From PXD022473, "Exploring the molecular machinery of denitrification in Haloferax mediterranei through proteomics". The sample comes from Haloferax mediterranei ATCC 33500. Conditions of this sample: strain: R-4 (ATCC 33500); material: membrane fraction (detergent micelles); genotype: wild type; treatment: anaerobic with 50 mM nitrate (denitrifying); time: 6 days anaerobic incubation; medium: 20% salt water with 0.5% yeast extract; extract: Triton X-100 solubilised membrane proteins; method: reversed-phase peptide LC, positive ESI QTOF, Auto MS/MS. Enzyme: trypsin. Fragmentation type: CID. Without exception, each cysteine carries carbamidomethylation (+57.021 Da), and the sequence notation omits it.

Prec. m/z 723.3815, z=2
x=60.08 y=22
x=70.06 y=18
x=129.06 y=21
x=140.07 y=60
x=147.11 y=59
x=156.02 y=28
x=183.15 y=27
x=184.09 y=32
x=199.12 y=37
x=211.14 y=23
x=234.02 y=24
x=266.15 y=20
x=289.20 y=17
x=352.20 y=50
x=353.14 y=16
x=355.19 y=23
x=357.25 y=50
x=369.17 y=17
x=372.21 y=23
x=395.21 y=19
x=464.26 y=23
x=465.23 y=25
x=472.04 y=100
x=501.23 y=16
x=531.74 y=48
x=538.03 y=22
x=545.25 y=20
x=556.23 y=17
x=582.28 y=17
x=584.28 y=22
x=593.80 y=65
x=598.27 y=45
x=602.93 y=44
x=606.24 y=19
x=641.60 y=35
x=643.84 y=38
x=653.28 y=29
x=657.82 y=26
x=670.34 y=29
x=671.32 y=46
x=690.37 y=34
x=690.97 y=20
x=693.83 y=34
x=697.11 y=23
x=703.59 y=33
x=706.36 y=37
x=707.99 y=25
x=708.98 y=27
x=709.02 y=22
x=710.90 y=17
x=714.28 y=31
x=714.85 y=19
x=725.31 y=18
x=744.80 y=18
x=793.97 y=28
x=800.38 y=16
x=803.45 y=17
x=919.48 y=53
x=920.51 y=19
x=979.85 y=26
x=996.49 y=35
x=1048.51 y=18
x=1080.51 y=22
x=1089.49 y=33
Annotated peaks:
m/z 147.11: y1 +K
m/z 357.25: y3 +PL
m/z 690.37: y6 +FDA
m/z 919.48: y8 +TQ
m/z 1048.51: y9 +E
m/z 1089.49: b9
m/z 545.25: b9²⁺
m/z 584.28: y10-H2O²⁺
m/z 657.82: y11-H2O²⁺
m/z 714.85: prec-NH3²⁺
m/z 70.06: Imm-P
Ranked matches: {"LFHETQFDAPLK": "90%"}
Theoretical neutral mass: 1444.7351 Da; Error: +9.2 ppm; Share of listed intensity explained: 19%; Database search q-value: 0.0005; Measured neutral mass: 1444.748 Da; Order not fixed by the main ion series: L1-H3, T5-Q6, F7-A9, P10-L11